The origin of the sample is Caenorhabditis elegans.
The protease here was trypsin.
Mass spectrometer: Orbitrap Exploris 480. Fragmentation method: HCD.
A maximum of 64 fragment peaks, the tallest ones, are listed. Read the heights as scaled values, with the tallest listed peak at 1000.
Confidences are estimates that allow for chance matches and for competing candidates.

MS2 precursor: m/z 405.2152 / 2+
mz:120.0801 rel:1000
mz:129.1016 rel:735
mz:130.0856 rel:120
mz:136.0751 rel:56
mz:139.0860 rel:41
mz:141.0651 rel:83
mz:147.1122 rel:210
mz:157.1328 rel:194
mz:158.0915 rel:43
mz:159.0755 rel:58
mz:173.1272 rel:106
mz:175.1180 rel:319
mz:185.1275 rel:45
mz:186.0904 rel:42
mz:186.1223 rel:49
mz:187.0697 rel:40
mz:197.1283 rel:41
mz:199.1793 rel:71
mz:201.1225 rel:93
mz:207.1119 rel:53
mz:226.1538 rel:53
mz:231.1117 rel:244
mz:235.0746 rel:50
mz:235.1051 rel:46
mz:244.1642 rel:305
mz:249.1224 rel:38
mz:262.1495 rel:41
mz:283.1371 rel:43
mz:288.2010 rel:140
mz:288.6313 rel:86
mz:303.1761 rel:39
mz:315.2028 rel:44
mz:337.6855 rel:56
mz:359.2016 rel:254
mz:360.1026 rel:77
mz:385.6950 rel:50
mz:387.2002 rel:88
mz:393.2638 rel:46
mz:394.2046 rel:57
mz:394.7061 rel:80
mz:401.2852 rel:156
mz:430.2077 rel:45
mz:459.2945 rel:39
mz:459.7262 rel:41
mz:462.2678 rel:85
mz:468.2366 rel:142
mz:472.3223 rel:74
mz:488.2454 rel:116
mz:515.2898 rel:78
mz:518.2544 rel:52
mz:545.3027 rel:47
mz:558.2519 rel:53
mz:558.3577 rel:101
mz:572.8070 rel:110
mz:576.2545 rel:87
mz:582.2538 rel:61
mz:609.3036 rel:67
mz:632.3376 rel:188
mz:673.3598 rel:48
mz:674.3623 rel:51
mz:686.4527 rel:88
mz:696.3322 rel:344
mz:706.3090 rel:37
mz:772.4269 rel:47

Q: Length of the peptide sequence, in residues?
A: Its length is 7 residues.

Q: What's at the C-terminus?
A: Lysine [K].

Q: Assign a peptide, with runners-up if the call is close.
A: LSM[Oxidation]FAPK
Assignment confidence: 99%

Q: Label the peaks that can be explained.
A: y1 147.1122, y2 244.1642, y3 315.2028, y4 462.2678, y5 609.3036, y6 696.3322, b2 201.1225, y1-H2O 129.1016, y1-NH3 130.0856, y2-H2O 226.1538, y5-CH4SO 545.3027, y6-CH4SO 632.3376, a2 173.1272, F immonium 120.0801

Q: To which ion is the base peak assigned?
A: The ion F immonium gives the peak at m/z 120.0801; it corresponds to the immonium ion of phenylalanine.